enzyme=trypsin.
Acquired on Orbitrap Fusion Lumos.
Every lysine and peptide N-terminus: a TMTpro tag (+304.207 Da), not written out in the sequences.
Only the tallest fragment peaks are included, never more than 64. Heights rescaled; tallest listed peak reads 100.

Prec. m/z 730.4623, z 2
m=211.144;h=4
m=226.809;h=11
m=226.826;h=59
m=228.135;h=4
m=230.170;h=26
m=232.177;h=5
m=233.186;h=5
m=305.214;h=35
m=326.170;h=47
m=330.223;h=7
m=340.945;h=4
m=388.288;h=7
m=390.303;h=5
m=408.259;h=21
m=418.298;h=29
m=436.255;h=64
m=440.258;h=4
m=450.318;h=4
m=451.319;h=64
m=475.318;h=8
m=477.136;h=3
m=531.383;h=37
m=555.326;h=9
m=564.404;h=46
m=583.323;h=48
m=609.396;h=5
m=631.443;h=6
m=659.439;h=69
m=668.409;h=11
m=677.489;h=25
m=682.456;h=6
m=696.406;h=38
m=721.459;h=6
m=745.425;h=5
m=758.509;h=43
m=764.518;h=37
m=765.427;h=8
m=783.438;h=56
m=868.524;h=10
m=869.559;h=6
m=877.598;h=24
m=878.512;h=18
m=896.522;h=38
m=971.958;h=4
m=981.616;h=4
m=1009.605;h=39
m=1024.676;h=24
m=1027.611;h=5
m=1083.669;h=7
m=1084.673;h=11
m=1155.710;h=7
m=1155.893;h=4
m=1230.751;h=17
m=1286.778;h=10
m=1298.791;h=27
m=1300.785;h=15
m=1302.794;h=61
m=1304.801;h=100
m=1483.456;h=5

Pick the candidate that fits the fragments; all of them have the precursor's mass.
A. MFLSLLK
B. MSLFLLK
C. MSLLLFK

A.

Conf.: very high
Fragment matches: 436.26 = b1+; 451.32 = y1+; 783.44 = b4+; 583.32 = b2+; 564.40 = y2+; 1009.61 = b6+; 696.41 = b3+; 896.52 = b5+; 764.52 = y4+; 305.21 = tag ion; 677.49 = y3+; 877.60 = y5+; 1024.68 = y6+; 408.26 = a1+; 878.51 = b5-H2O+; 668.41 = a3+; 868.52 = a5+; 555.33 = a2+; 765.43 = b4-H2O+; 721.46 = p-H2O++; 981.62 = a6+